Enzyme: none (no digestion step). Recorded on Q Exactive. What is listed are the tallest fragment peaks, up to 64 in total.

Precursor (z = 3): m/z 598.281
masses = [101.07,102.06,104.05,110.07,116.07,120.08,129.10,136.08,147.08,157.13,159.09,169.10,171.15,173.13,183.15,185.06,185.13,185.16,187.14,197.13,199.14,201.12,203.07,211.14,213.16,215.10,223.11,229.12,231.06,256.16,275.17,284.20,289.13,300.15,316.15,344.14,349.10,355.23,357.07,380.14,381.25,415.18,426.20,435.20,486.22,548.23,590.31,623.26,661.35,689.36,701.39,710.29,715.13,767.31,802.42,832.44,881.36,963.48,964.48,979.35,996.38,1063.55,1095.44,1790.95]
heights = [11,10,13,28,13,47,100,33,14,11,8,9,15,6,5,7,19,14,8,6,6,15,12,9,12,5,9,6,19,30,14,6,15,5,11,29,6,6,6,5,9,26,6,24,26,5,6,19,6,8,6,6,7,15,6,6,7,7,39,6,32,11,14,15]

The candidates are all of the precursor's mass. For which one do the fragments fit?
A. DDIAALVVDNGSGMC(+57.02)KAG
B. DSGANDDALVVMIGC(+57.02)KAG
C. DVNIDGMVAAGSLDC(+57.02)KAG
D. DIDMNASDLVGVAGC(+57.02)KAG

A: DDIAALVVDNGSGMC(+57.02)KAG. Totals of matched b and y ions: 14 for A, 4 for B, 4 for C and 5 for D.

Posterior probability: 99%
What each peak is:
* 996.38 = y10
* 256.16 = int(IAA)
* 344.14 = b3
* 486.22 = b5
* 415.18 = b4
* 435.20 = y4
* 623.26 = y6
* 231.06 = b2
* 767.31 = y8
* 147.08 = y2
* 275.17 = y3
* 1095.44 = y11
* 104.05 = immonium M
* 203.07 = a2
* 316.15 = a3
* 881.36 = y9
* 284.20 = int(ALV)
* 979.35 = y10-NH3
* 349.10 = int(GMC(+57.02))
* 710.29 = y7
* 355.23 = int(AALV)
* 548.23 = y11++
* 300.15 = int(DIA)